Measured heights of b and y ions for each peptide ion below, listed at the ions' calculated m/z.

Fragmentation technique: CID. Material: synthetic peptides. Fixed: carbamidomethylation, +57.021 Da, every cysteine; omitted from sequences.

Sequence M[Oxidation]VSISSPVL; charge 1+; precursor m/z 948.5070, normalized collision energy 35
328.223 = 33 y3 | 334.143 = 11 b3 | 415.255 = 28 y4 | 447.227 = 23 b4 |
502.287 = 26 y5 | 534.259 = 32 b5 | 615.371 = 20 y6 | 621.291 = 83 b6 |
702.403 = 67 y7 | 718.344 = 8 b7 | 801.472 = 2 y8 | 817.412 = 100 b8

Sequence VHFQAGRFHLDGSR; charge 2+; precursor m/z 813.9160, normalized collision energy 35
237.135 = 2 b2 | 262.151 = 1 y2 | 319.172 = 49 y3 | 384.203 = 5 b3 |
416.209 = 1 y7++ | 434.199 = 2 y4 | 472.248 = 1 b8++ | 494.260 = 1 y8++ |
512.262 = 2 b4 | 540.778 = 2 b9++ | 547.283 = 3 y5 | 558.289 = 1 y10++ |
583.299 = 3 b5 | 597.320 = 3 b10++ | 622.318 = 2 y11++ | 640.320 = 1 b6 |
654.833 = 3 b11++ | 683.344 = 3 b12++ | 684.342 = 4 y6 | 695.852 = 5 y12++ |
726.860 = 2 b13++ | 764.382 = 2 y13++ | 796.421 = 23 b7 | 831.411 = 5 y7 |
943.490 = 2 b8 | 987.512 = 1 y8 | 1044.533 = 1 y9 | 1080.549 = 3 b9 |
1115.570 = 1 y10 | 1193.633 = 4 b10 | 1243.629 = 1 y11 | 1308.660 = 100 b11 |
1365.681 = 1 b12 | 1390.698 = 1 y12 | 1452.713 = 2 b13

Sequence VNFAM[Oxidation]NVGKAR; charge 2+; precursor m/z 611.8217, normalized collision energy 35
175.119 = 4 y1 | 214.119 = 17 b2 | 246.156 = 13 y2 | 322.696 = 5 y6++ |
361.187 = 26 b3 | 374.251 = 12 y3 | 396.213 = 7 y7++ | 431.272 = 59 y4 |
432.224 = 17 b4 | 489.247 = 3 b9++ | 505.266 = 100 y9++ | 530.341 = 34 y5 |
562.287 = 70 y10++ | 579.260 = 26 b5 | 644.384 = 30 y6 | 693.302 = 4 b6 |
791.419 = 39 y7 | 792.371 = 18 b7 | 849.392 = 3 b8 | 862.456 = 45 y8 |
977.487 = 8 b9 | 1009.525 = 29 y9 | 1048.524 = 12 b10 | 1123.568 = 1 y10

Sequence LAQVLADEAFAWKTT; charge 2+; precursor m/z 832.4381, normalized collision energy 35
313.187 = 2 b3 | 349.208 = 35 y3 | 412.255 = 3 b4 | 477.240 = 1 y8++ |
525.340 = 6 b5 | 535.287 = 9 y4 | 570.272 = 1 y10++ | 596.377 = 8 b6 |
606.325 = 13 y5 | 626.814 = 1 y11++ | 711.404 = 3 b7 | 722.385 = 12 b13++ |
740.378 = 2 y13++ | 753.393 = 15 y6 | 772.909 = 55 b14++ | 775.896 = 1 y14++ |
824.430 = 12 y7 | 840.446 = 2 b8 | 911.483 = 15 b9 | 953.473 = 2 y8 |
1058.552 = 19 b10 | 1068.500 = 6 y9 | 1129.589 = 25 b11 | 1139.537 = 8 y10 |
1252.621 = 4 y11 | 1315.668 = 100 b12 | 1351.689 = 1 y12 | 1443.763 = 13 b13 |
1479.748 = 1 y13 | 1544.811 = 1 b14

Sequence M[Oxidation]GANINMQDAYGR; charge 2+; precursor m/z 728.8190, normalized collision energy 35
205.064 = 1 b2 | 232.140 = 14 y2 | 276.101 = 8 b3 | 355.167 = 1 y6++ |
390.144 = 10 b4 | 395.204 = 24 y3 | 466.241 = 21 y4 | 477.709 = 1 y8++ |
503.228 = 31 b5 | 534.251 = 1 y9++ | 581.268 = 35 y5 | 591.272 = 3 y10++ |
617.271 = 10 b6 | 626.791 = 4 y11++ | 655.301 = 2 y12++ | 709.326 = 36 y6 |
748.312 = 7 b7 | 840.367 = 34 y7 | 876.370 = 9 b8 | 954.410 = 100 y8 |
991.397 = 13 b9 | 1062.434 = 7 b10 | 1067.494 = 22 y9 | 1181.537 = 34 y10 |
1225.498 = 14 b11 | 1252.574 = 4 y11 | 1282.519 = 3 b12 | 1309.595 = 2 y12

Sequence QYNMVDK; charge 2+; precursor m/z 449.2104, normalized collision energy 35
147.113 = 12 y1 | 262.140 = 83 y2 | 292.129 = 6 b2 | 303.649 = 5 y5++ |
361.208 = 100 y3 | 385.181 = 1 y6++ | 406.172 = 1 b3 | 492.249 = 28 y4 |
537.213 = 1 b4 | 606.292 = 32 y5 | 636.281 = 3 b5 | 751.308 = 4 b6 |
769.355 = 3 y6

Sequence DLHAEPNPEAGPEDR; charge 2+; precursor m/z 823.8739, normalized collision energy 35
290.146 = 2 y2 | 366.177 = 14 b3 | 387.175 = 1 y7++ | 389.180 = 1 b7++ |
419.188 = 1 y3 | 437.214 = 11 b4 | 502.228 = 1 b9++ | 516.241 = 2 y4 |
537.746 = 1 b10++ | 541.249 = 1 y10++ | 566.257 = 39 b5 | 573.263 = 8 y5 |
605.770 = 1 y11++ | 641.289 = 1 y12++ | 644.300 = 9 y6 | 663.310 = 2 b6 |
679.305 = 1 b13++ | 709.818 = 26 y13++ | 736.818 = 1 b14++ | 766.360 = 18 y14++ |
773.342 = 1 y7 | 777.353 = 7 b7 | 870.395 = 13 y8 | 874.405 = 1 b8 |
984.438 = 3 y9 | 1003.448 = 5 b9 | 1074.485 = 7 b10 | 1081.491 = 100 y10 |
1131.506 = 2 b11 | 1210.533 = 17 y11 | 1228.559 = 1 b12 | 1281.571 = 20 y12 |
1357.602 = 2 b13 | 1418.630 = 1 y13 | 1472.629 = 3 b14

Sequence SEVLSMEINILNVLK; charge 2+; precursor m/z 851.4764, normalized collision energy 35
260.197 = 3 y2 | 316.150 = 10 b3 | 359.265 = 8 y3 | 429.234 = 4 b4 |
473.308 = 100 y4 | 516.266 = 7 b5 | 586.392 = 41 y5 | 637.363 = 4 y11++ |
647.307 = 6 b6 | 693.905 = 5 y12++ | 699.476 = 11 y6 | 743.439 = 6 y13++ |
776.349 = 21 b7 | 813.519 = 56 y7 | 889.434 = 18 b8 | 926.603 = 42 y8 |
1003.477 = 7 b9 | 1055.646 = 34 y9 | 1116.561 = 32 b10 | 1186.686 = 26 y10 |
1229.645 = 81 b11 | 1273.718 = 51 y11 | 1343.688 = 10 b12 | 1386.802 = 12 y12 |
1442.756 = 20 b13 | 1555.840 = 28 b14